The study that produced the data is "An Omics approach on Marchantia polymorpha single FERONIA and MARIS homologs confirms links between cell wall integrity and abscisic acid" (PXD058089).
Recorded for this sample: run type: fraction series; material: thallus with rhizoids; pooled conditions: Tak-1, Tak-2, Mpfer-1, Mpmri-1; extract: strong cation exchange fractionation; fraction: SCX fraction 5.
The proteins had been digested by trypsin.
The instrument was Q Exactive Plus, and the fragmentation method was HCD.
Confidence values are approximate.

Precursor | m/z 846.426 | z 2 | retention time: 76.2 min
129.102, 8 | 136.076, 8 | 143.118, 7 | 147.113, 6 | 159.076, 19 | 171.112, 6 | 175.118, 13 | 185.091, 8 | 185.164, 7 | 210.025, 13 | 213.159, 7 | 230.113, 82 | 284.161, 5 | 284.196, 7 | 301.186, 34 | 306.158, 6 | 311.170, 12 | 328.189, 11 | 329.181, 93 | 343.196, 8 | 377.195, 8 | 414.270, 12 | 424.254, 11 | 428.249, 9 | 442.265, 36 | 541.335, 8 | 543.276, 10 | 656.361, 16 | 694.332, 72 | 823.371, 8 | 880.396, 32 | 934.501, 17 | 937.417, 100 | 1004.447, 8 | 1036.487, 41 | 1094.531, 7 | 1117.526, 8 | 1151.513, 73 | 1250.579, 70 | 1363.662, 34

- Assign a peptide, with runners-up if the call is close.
  SAAVIVDVGGEPGYAMR
Probability correct: 0.99
Competing matches: -

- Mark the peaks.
  imm. Y = 136.076 | internal AV-CO = 143.118 | b2 = 159.076 | internal AV = 171.112 | y1 = 175.118 | internal VI-CO = 185.164 | internal VI = 213.159 | b3 = 230.113 | internal AVI = 284.196 | a4 = 301.186 | y2 = 306.158 | b4-H2O = 311.170 | b4 = 329.181 | y3 = 377.195 | a5 = 414.270 | b5-H2O = 424.254 | b5 = 442.265 | b6 = 541.335 | b7 = 656.361 | y6 = 694.332 | y7 = 823.371 | y8 = 880.396 | y9 = 937.417 | y10 = 1036.487 | y11 = 1151.513 | y12 = 1250.579 | y13 = 1363.662